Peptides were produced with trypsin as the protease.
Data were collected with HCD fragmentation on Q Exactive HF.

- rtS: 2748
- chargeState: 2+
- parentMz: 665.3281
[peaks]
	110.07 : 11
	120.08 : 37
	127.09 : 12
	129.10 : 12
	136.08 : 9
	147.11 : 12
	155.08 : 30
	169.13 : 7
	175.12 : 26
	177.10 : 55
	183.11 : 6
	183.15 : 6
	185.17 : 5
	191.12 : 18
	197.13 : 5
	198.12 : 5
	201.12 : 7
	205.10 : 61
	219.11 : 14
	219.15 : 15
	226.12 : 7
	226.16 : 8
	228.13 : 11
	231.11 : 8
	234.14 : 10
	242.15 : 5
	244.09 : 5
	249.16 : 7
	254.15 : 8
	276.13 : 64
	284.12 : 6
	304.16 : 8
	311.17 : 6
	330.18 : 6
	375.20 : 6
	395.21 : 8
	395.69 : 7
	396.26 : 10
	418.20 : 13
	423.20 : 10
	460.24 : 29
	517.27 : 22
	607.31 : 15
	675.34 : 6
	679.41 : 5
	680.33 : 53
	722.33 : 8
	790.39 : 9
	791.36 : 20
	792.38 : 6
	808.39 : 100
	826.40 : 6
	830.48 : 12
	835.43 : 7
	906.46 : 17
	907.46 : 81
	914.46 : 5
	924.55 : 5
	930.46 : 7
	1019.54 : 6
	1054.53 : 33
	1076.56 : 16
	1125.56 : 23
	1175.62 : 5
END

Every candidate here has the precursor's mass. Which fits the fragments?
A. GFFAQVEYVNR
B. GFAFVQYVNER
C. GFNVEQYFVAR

B; GFAFVQYVNER. Totals of matched b and y ions: 6 for A, 12 for B and 4 for C.

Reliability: 99%
Assigned peaks: 120.08 (imm. F) | 136.08 (imm. Y) | 175.12 (y1) | 177.10 (a2) | 191.12 (internal FA-28) | 205.10 (b2) | 219.11 (internal FA) | 228.13 (internal VQ) | 244.09 (internal NE) | 276.13 (b3) | 304.16 (y2) | 375.20 (internal FVQ) | 395.21 (a4) | 395.69 (y6-18(2+)) | 418.20 (y3) | 423.20 (b4) | 517.27 (y4) | 680.33 (y5) | 790.39 (y6-18) | 791.36 (y6-17) | 808.39 (y6) | 907.46 (y7) | 1054.53 (y8) | 1125.56 (y9)
Further peaks fit a co-eluting peptide: GPVGLAIDFPESK (2+), giving 147.11 (y1) | 155.08 (b2) | 234.14 (y2) | 254.15 (b3) | 311.17 (b4) | 460.24 (y4) | 607.31 (y5) | 722.33 (y6) | 906.46 (y8) | 1019.54 (y9) | 1076.56 (y10) | 1175.62 (y11)